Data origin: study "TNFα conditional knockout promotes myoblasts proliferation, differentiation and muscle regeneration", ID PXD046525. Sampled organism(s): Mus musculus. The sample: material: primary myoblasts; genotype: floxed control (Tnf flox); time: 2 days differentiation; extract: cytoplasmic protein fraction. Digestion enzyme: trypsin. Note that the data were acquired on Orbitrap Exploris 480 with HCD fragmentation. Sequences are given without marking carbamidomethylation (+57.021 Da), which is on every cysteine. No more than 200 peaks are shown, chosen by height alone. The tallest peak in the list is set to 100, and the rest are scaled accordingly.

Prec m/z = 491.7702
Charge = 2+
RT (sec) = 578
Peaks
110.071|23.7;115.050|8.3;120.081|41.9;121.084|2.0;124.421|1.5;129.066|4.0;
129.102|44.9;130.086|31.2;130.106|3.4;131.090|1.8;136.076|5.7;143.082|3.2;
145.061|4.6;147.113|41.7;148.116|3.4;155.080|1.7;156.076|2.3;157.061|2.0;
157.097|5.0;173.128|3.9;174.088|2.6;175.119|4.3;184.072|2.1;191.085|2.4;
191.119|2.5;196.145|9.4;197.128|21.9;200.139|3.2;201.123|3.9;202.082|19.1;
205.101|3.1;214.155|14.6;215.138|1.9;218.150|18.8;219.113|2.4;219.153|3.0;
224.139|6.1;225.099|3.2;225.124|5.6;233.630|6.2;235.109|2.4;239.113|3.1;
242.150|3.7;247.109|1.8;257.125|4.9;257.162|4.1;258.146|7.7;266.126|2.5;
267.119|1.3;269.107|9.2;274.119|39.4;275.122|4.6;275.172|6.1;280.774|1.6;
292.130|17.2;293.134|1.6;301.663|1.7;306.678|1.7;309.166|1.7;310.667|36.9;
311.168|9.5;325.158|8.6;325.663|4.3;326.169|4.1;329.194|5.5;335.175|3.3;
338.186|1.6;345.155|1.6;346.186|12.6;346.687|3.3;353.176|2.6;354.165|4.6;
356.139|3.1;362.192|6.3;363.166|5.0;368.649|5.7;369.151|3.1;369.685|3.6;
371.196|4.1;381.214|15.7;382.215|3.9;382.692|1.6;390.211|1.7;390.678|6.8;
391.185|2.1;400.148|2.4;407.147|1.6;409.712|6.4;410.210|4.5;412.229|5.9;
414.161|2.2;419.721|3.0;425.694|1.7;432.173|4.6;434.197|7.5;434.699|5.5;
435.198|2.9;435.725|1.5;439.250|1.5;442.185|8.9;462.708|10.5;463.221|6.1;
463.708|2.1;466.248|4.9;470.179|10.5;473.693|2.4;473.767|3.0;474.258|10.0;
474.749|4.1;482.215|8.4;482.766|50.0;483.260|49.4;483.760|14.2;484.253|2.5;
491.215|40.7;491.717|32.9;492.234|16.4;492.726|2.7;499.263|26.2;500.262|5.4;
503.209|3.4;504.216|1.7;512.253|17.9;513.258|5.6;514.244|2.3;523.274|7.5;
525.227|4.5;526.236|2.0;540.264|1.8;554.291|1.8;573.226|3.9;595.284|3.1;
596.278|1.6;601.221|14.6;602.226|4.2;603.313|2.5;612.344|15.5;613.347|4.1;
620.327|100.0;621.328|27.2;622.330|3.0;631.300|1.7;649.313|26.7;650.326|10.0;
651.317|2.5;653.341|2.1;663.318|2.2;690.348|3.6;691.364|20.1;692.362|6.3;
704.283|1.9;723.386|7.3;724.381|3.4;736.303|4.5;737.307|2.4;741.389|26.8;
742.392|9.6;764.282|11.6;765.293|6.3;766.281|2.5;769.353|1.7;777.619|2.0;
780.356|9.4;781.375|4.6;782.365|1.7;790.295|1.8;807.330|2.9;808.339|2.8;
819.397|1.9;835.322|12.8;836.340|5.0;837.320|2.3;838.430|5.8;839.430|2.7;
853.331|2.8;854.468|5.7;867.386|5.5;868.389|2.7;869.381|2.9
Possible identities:
1. QLEISHQK (99%)
Formula: C42H71N13O14
Precursor error: +1.5 ppm
Cleavages seen: 7 of 7
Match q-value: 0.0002
Protein: Alpha-2-macroglobulin receptor-associated protein (Lrpap1, P55302)
Protein positions: 300-307
Taxon: Mus musculus
Stretches of unproven order: none
Peaks accounted for:
ion	m/z
y1	147.113
y2	275.172
y3	412.229
y4	499.263
y5	612.344
y5^2	306.678
y6	741.389
y7	854.468
b2	242.150
b3	371.196
y1-H2O	129.102
y1-NH3	130.086
y2-H2O	257.162
y2-NH3	258.146
y6-H2O	723.386
y6-H2O^2	362.192
b2-H2O	224.139
b2-NH3	225.124
b3-NH3	354.165
b7-NH3	819.397
b7-H2O^2	409.712
a2	214.155
precursor-H2O^2	482.766
precursor-NH3^2	483.260
immonium H	110.071
y1-H2O iso1	130.106
y1-NH3 iso1	131.090
y1 iso1	148.116
b7-H2O^2 iso1	410.210
precursor-NH3^2 iso1	483.760
y4 iso1	500.262
y5 iso1	613.347
y6 iso1	742.392
Probably mixed in: GGSMHMYAK (2+, m/z 491.22): b2 115.050, b3 202.082, y2 218.150, y3 381.214, b5 470.179, y4 512.253, b6 601.221, y5 649.313, b7 764.282, y6 780.356, b8 835.322, y7 867.386